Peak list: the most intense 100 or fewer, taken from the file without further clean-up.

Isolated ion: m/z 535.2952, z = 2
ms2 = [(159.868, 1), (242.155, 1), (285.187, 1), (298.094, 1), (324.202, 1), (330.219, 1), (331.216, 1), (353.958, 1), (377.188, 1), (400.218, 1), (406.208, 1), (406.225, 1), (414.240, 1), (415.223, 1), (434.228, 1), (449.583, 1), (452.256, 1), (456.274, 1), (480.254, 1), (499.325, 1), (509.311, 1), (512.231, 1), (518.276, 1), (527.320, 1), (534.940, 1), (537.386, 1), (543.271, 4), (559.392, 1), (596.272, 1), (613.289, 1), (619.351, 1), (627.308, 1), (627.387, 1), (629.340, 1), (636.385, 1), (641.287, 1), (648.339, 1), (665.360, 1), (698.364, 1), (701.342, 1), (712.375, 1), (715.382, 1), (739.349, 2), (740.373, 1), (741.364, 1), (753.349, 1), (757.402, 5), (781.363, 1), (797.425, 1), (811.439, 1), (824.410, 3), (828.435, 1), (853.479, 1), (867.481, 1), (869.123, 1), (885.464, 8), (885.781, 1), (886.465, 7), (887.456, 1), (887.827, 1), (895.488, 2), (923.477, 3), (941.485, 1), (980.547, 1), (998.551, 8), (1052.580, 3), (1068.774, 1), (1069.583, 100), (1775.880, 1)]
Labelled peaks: 406.208 (y(3)) | 480.254 (int. GAK(hib)H) | 499.325 (a(5)) | 509.311 (b(5)-H2O) | 512.231 (int. K(hib)HC(cam)) | 527.320 (b(5)) | 543.271 (y(4)) | 740.373 (y(5)-NH3) | 757.402 (y(5)) | 824.410 (b(7)) | 828.435 (y(6)) | 885.464 (y(7)) | 886.465 (y(7) 13C) | 895.488 (a(8)) | 923.477 (b(8)) | 998.551 (y(8)) | 1069.583 (precursor)
First choice: ALGAK(hib)HC(cam)VK
Reliability: 0.90
Could also be: -
Molecular formula: C46H80N14O13S; Precursor error: +0.8 ppm; Share of listed intensity explained: 83%; Precursor neutral mass: 1068.576 Da; Residues whose order the peaks leave open: none

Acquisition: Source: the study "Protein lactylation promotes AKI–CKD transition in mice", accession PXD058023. The sample was obtained from Mus musculus. Conditions of this sample: material: kidney. Digested with trypsin. Mass spectrometer used: timsTOF Pro. Fragments with a clear isotope pattern were recalculated as singly charged ions.